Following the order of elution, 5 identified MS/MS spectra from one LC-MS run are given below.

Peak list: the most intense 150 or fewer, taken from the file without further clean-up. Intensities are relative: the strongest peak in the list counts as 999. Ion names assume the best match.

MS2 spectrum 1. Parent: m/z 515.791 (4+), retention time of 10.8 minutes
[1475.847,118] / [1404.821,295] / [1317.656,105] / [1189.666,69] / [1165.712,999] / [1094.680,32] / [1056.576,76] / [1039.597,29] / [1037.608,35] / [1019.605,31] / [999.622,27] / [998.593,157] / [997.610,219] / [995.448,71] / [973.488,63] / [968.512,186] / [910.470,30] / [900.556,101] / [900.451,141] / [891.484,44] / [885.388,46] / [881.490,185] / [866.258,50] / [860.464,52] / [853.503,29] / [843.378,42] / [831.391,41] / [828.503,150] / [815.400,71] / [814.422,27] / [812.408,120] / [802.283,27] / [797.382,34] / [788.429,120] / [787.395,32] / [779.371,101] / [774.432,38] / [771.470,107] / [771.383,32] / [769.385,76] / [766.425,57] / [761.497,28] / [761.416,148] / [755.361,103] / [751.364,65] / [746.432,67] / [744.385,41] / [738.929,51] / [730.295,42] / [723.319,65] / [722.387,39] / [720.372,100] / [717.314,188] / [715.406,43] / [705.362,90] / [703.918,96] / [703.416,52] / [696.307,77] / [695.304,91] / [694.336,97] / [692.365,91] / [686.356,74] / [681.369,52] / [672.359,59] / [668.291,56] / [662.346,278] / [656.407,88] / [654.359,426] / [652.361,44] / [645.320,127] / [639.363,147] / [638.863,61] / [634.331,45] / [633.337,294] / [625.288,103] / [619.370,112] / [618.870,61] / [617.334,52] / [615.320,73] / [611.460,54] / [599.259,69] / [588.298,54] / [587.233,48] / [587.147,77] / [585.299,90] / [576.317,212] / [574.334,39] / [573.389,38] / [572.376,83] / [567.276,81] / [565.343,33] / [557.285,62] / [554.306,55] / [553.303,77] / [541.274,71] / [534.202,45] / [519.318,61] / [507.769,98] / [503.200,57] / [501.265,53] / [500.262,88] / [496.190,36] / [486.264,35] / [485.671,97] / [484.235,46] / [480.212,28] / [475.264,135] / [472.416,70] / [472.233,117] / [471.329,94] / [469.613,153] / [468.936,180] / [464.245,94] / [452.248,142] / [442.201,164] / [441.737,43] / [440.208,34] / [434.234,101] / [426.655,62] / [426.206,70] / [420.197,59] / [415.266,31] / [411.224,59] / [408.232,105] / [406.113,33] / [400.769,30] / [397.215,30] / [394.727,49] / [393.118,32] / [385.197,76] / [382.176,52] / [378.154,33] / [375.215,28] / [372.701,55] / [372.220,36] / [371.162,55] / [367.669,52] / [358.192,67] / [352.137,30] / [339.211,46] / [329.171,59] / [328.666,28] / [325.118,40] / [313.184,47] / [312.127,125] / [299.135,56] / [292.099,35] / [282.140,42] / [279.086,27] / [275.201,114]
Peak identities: 471.329: y4, 572.376: y5, 415.266: y7^2, 900.556: y8, 997.610: y9, 1165.712: y11, 618.870: y12^2, 1404.821: y14, 468.936: y14^3, 1475.847: y15, 585.299: b6, 371.162: b4-H2O, 567.276: b6-H2O
Putative peptide: SETAPVAPAAPAPAEKTPVKK (90%)
Molecular formula: C92H154N24O29 | Calculated mass: 2059.1314 Da | Backbone bonds with an ion: 9 of 20 | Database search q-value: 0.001

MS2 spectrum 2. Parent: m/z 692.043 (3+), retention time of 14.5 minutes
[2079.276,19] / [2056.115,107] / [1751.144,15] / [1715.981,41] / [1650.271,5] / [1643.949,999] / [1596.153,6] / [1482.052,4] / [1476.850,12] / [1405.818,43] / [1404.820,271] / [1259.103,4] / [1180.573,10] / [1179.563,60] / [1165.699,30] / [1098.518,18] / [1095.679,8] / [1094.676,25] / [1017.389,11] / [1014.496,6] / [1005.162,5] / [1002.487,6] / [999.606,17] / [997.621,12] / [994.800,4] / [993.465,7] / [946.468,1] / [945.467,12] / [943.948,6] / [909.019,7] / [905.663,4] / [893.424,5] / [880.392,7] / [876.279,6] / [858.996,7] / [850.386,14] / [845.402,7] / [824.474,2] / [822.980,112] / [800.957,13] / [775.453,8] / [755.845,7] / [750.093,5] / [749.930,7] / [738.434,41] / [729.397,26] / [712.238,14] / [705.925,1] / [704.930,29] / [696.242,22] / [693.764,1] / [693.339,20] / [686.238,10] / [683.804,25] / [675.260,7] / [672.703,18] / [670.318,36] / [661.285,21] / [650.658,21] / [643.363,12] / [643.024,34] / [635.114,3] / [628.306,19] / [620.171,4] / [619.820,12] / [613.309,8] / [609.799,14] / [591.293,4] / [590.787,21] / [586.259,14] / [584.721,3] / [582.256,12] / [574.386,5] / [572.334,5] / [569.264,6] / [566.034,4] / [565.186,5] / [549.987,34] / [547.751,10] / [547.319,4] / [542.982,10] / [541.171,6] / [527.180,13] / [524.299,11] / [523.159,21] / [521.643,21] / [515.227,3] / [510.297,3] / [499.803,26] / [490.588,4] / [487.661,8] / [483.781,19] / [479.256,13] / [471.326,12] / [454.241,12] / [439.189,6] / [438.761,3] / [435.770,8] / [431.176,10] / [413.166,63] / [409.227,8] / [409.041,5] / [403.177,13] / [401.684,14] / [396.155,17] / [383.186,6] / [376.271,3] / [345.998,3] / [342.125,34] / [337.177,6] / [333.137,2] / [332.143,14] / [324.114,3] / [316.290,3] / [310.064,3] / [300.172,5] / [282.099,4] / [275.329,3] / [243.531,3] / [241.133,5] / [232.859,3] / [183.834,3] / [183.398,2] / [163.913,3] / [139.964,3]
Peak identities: 471.326: y4, 997.621: y9, 1094.676: y10, 1165.699: y11, 1404.820: y14, 738.434: y15^2, 1643.949: y17, 572.334: y18^3, 431.176: b4, 670.318: b7, 342.125: b3-H2O, 413.166: b4-H2O, 332.143: a3, 1095.679: y10 isotope, 1405.818: y14 isotope
Putative peptide: (ac)-SETAPAAPAAAPPAEKTPVKK (90%)
Molecular formula: C92H152N24O30 | Calculated mass: 2073.1106 Da | Backbone bonds with an ion: 8 of 20 | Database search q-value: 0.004

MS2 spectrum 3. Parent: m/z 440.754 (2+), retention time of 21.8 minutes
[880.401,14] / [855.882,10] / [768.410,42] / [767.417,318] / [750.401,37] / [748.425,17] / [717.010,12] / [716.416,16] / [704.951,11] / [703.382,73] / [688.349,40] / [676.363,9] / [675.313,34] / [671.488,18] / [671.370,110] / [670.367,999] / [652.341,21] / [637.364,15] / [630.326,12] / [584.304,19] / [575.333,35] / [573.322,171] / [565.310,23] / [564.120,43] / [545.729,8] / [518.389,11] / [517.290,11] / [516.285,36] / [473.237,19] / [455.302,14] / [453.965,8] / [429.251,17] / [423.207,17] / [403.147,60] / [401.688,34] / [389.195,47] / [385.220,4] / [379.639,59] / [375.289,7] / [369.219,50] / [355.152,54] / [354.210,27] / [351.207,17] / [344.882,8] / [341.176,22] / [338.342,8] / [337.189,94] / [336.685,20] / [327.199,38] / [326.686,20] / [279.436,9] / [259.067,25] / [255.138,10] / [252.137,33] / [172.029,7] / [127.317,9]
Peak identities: 369.219: y3, 516.285: y4, 573.322: y5, 670.367: y6, 767.417: y7, 750.401: y7-NH3, 517.290: y4 isotope, 671.370: y6 isotope
Putative peptide: IPPGFPPR (90%)
Molecular formula: C43H65N11O9 | Calculated mass: 879.4967 Da | Backbone bonds with an ion: 5 of 7 | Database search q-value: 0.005

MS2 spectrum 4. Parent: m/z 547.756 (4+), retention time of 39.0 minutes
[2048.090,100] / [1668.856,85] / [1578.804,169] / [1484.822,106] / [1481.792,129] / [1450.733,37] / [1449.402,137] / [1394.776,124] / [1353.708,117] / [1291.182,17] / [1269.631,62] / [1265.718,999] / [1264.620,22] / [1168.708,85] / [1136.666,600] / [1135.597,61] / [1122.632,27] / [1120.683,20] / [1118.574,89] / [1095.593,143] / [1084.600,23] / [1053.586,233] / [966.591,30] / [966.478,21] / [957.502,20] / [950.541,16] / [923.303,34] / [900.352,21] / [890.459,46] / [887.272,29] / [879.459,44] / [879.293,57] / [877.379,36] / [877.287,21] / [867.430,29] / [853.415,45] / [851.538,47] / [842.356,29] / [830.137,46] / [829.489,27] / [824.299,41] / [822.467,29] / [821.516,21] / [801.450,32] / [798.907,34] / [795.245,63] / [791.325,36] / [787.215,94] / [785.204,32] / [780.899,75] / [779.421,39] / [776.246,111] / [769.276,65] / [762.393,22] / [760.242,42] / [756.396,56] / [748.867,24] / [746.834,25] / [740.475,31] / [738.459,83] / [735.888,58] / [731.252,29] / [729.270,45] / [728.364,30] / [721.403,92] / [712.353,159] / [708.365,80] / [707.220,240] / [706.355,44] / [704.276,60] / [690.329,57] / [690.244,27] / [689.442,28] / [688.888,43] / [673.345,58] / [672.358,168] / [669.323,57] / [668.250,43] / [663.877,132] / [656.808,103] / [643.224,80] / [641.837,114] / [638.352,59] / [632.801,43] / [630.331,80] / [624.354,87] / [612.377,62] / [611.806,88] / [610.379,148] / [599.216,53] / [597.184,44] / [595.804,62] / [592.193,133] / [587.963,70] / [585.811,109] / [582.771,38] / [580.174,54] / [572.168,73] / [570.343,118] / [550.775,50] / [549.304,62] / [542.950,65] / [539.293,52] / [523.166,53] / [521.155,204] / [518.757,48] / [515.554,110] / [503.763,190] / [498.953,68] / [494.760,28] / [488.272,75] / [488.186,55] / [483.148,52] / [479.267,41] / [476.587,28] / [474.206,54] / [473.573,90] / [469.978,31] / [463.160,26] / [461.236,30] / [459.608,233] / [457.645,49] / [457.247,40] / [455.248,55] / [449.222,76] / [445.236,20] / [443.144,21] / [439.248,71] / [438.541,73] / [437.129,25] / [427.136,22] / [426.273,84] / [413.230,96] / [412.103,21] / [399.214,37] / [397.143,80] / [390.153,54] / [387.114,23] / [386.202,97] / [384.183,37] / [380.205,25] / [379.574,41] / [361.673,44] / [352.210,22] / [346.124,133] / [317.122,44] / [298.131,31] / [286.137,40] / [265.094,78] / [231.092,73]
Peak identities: 610.379: y6, 738.459: y7, 851.538: y8, 426.273: y8^2, 1136.666: y11, 1265.718: y12, 1394.776: y13, 1481.792: y14, 798.907: y15^2, 521.155: b4, 592.193: b5, 707.220: b6, 923.303: b8, 624.354: y12-H2O^2, 688.888: y13-H2O^2, 1578.804: y15-H2O, 890.459: y17-NH3^2, 776.246: b7-H2O, 286.137: GLD internal, 346.124: SEE internal, 380.205: KGGH internal
Putative peptide: M(ox)EDEADSEEGLDLKGGHVIK (90%)
Molecular formula: C90H146N24O37S | Calculated mass: 2187.0001 Da | Backbone bonds with an ion: 9 of 19 | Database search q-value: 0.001

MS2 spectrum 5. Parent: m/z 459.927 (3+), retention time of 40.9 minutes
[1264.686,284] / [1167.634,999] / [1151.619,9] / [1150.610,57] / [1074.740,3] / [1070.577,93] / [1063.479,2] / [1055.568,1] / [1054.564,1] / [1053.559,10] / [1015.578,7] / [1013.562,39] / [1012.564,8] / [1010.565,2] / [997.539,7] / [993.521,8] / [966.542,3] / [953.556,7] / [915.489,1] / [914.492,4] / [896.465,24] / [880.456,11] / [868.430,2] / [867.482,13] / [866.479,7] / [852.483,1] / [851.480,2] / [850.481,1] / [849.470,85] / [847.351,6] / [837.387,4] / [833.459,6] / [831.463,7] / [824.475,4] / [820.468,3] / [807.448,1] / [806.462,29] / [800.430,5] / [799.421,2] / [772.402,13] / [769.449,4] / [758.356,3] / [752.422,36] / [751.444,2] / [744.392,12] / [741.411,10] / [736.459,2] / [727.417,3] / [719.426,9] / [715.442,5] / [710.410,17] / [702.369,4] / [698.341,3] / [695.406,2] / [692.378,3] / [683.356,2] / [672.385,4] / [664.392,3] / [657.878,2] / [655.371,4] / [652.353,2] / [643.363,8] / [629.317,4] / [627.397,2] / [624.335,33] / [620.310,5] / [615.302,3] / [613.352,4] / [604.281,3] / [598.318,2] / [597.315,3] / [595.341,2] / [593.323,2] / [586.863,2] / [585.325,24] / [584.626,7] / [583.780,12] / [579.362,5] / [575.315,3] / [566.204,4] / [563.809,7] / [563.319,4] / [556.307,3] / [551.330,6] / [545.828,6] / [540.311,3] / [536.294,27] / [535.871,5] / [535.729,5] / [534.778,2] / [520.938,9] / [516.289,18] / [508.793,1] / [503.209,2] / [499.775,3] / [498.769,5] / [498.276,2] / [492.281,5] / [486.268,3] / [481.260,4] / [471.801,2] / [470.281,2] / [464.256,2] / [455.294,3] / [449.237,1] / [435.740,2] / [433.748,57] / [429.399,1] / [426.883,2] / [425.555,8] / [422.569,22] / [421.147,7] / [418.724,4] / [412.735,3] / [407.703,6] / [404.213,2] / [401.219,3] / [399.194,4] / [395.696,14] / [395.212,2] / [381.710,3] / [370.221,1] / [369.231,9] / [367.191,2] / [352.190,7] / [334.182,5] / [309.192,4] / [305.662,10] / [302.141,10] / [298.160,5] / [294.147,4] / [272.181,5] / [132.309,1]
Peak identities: 516.289: y4, 672.385: y5, 433.748: y7^2, 1013.562: y8, 1070.577: y9, 1167.634: y10, 1264.686: y11, 498.276: y4-H2O, 752.422: y6-NH3, 849.470: y7-NH3, 498.769: y8-NH3^2, 1053.559: y9-NH3, 1150.610: y10-NH3, 624.335: y11-NH3^2, 593.323: b11-H2O^2, 652.353: PGFPPR internal, 692.378: PPRFPP internal, 850.481: y7-NH3 isotope, 1054.564: y9-NH3 isotope, 1151.619: y10-NH3 isotope
Putative peptide: IPPGFPPRFPPR (98%)
Molecular formula: C68H100N18O13 | Calculated mass: 1376.7717 Da | Backbone bonds with an ion: 7 of 11 | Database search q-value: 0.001

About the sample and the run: Sample from Sus scrofa domesticus. Experimental condition: material: wound fluid from dressing; time: 24 hours post infection (day 1); extract: endogenous peptides (30 kDa filtrate). Digestion protease: trypsin. Acquired on timsTOF HT.